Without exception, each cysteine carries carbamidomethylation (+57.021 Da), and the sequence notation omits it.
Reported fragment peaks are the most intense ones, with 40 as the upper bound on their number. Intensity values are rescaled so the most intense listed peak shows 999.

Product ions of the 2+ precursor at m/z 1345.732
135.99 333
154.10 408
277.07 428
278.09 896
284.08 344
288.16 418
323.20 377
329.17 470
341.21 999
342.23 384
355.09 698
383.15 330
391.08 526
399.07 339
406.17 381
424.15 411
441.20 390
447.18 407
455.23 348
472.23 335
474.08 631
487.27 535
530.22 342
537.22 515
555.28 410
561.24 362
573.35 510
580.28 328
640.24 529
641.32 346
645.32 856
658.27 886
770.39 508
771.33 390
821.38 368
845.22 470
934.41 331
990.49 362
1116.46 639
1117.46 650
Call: ATSLSLIPTTTGSATAIGLIYPELN[+0.9840]GK
Estimated probability: 50%
Measured neutral mass: 2689.449 Da
Peaks accounted for:
ion	m/z
immonium Y	135.99
b6-H2O	555.28
y5	561.24
b6	573.35
y6	658.27
y7	821.38
y8	934.41
y22++	1116.46

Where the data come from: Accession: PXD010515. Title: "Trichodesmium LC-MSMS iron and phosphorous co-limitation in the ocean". This sample is of Trichodesmium erythraeum IMS101 origin. Sample conditions: strain: IMS101. Proteins were proteolysed with trypsin. Recorded on Orbitrap Fusion. Fragments were measured at unit resolution, so match them within 0.5 m/z.